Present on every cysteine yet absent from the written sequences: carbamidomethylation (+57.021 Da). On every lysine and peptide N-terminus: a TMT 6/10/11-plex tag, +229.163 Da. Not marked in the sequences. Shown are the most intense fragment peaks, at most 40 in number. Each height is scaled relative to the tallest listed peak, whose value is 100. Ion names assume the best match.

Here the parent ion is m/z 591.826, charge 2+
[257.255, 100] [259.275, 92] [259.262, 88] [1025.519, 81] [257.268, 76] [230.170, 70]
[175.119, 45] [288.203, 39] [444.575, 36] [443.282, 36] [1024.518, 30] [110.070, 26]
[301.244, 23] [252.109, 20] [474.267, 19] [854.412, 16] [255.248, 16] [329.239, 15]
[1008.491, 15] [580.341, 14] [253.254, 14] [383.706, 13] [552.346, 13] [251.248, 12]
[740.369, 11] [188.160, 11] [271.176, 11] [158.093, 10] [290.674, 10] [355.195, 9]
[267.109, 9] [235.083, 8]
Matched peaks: 175.119 y1 +R; 288.203 y2 +I; 474.267 y4 +GE; 740.369 y6 +HE; 854.412 y7 +N; 329.239 b1 +V; 443.282 b2 +N; 580.341 b3 +H; 355.195 b4++ +E; 383.706 b5++ +G; 158.093 y1-NH3; 271.176 y2-NH3; 301.244 a1; 552.346 a3; 110.070 imm(H); 230.170 tag ion
Top hit: VNHEGEIR
Assignment confidence: secure, 99%
PTMs: only the fixed ones | Molecular formula: C47[13C]4H84N15[15N]O16 | Theoretical neutral mass: 1181.6356 Da | Intensity explained: 38% | Bonds covered: 7 of 7 | Protein: VWFD domain-containing protein (MGAL_10B092382A, A0A8B6HNF8) | Precursor neutral mass: 1181.637 Da | Order not shown by the fragments: none

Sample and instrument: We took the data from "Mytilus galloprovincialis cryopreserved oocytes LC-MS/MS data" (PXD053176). Organism: Mytilus galloprovincialis. The sample: material: oocytes; multiplexed conditions: seawater control, DMSO 1.5 M, ethylene glycol 1.5 M, each cryoprotectant with flash freezing or monitored slow freezing; fraction: 1. Enzyme: trypsin. Measurements were performed with LTQ Orbitrap Elite as the instrument.